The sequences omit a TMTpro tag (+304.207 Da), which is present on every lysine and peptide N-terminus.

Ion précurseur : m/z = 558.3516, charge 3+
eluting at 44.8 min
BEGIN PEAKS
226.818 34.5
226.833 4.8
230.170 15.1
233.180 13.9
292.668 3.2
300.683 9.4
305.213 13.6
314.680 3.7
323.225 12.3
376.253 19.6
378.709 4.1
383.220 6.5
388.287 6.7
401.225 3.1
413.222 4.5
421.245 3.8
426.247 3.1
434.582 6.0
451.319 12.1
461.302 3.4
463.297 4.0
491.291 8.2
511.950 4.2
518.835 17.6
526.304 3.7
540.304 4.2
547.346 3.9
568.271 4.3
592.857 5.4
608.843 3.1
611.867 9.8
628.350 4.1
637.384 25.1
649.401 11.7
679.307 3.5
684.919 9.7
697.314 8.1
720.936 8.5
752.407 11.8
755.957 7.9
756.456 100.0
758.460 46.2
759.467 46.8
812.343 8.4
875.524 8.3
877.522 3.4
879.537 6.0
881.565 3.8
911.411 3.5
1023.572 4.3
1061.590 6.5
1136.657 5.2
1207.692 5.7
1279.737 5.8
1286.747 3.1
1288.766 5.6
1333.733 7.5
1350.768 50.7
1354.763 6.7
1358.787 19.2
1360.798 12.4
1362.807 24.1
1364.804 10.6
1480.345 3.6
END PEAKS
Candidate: ALKDGEK (confidence 99%)
Monoisotopic mass: 1672.0341 Da; Explained intensity: 18%; Backbone bonds with an ion: 6 of 6; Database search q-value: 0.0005; From protein: Uncharacterized protein (Bd1593, Q6MMN3)
Interpreted peaks: {"451.319": "y1", "637.384": "y3", "752.407": "y4", "592.857": "y5^2+", "649.401": "y6^2+", "376.253": "b1", "518.835": "b4^2+", "547.346": "b5^2+", "611.867": "b6^2+", "305.213": "intact tag"}

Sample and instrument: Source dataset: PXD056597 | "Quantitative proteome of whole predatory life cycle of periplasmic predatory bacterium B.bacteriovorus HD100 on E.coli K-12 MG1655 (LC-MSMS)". organism=Bdellovibrio bacteriovorus HD100. The sample: strain: HD100 and K-12 MG1655; material: cell pellet; genotype: wild type; medium: Ca/HEPES buffer. Protein digestion was performed with trypsin. MS instrument: Orbitrap Fusion Lumos.